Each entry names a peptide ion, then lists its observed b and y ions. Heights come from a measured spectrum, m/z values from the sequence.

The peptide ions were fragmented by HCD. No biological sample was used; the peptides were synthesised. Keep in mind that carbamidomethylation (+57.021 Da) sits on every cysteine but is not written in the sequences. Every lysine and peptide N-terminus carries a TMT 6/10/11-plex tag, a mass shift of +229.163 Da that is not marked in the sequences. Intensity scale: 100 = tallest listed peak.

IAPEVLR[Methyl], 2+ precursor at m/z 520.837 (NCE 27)
189.135 100 y1
343.254 60 b1
401.287 40 y3
414.291 48 b2
627.382 34 y5
640.387 47 b4
698.420 46 y6
739.455 41 b5
852.539 43 b6

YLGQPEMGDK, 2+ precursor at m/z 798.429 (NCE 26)
376.276 100 y1
393.234 60 b1
453.234 5 y6(2+)
491.303 5 y2
506.318 41 b2
548.324 17 y3
563.339 21 b3
679.365 17 y4
691.398 89 b4
808.407 4 y5
905.460 97 y6
917.493 16 b6
1033.519 8 y7
1048.533 8 b7
1090.540 41 y8
1203.624 32 y9
1220.582 48 b9

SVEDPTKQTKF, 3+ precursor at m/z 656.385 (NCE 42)
317.202 27 b1
416.271 14 b2
523.344 10 y2
545.313 20 b3
555.358 6 y5(2+)
605.882 6 y6(2+)
608.353 5 b7(2+)
624.392 14 y3
654.408 77 y7(2+)
660.340 100 b4
672.382 3 b8(2+)
711.922 3 y8(2+)
722.906 1 b9(2+)
752.450 9 y4
776.443 2 y9(2+)
825.977 1 y10(2+)
858.441 2 b6
1307.809 2 y7

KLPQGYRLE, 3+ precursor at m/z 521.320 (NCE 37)
148.060 16 y1
261.145 13 y2
294.218 100 b1(2+)
350.760 84 b2(2+)
399.286 6 b3(2+)
417.246 4 y3
431.725 9 y7(2+)
463.315 48 b4(2+)
491.826 60 b5(2+)
573.358 35 b6(2+)
580.309 4 y4
587.428 17 b1
637.330 24 y5
700.512 7 b2
765.389 12 y6
862.442 70 y7
975.526 18 y8

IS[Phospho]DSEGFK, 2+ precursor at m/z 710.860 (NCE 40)
343.254 63 b1
376.276 100 y1
523.344 20 y2
580.366 66 y3
625.280 7 b3
709.408 16 y4
796.440 58 y5
911.467 12 y6

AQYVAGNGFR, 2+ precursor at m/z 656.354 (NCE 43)
175.119 77 y1
301.207 68 b1
322.187 6 y2
379.209 19 y3
429.266 91 b2
493.252 6 y4
550.273 16 y5
592.329 100 b3
621.310 22 y6
691.398 57 b4
720.379 19 y7
762.435 22 b5
819.456 14 b6
883.442 22 y8
933.499 13 b7
990.521 10 b8
1011.501 17 y9

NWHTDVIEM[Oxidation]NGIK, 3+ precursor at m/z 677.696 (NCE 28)
334.179 6 b3(2+)
344.213 2 b1
376.276 61 y1
384.703 9 b4(2+)
404.233 6 y5(2+)
442.217 84 b5(2+)
468.755 8 y6(2+)
489.360 17 y2
491.751 100 b6(2+)
525.297 5 y7(2+)
530.292 4 b2
546.381 36 y3
548.293 32 b7(2+)
612.814 49 b8(2+)
660.424 37 y4
667.351 11 b3
686.332 22 b9(2+)
768.399 3 b4
771.864 13 b11(2+)
807.460 17 y5
828.406 3 b12(2+)
883.426 10 b5
936.502 23 y6
982.494 13 b6
1049.586 5 y7
1095.578 11 b7
1148.655 2 y8
1224.621 6 b8
1263.682 2 y9